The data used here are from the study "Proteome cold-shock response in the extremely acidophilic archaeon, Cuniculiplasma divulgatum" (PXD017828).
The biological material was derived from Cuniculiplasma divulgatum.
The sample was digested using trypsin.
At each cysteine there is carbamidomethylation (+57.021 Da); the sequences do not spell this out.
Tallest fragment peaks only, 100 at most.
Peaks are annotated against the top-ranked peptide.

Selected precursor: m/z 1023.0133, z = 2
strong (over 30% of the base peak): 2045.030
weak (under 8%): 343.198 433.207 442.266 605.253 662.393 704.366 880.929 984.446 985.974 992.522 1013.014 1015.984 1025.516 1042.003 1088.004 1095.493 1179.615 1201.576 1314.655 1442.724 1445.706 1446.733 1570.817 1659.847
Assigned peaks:
m/z 1201.576: y10
m/z 1314.655: y11 +I
m/z 1445.706: y12 +M
m/z 1659.847: y14 +TI
m/z 662.393: y6-H2O
m/z 2045.030: parent
Proposed sequence: NTGLTIMIYDNEVYGLTK
Conf.: tentative
Other candidates: none
Precursor neutral mass: 2044.012 Da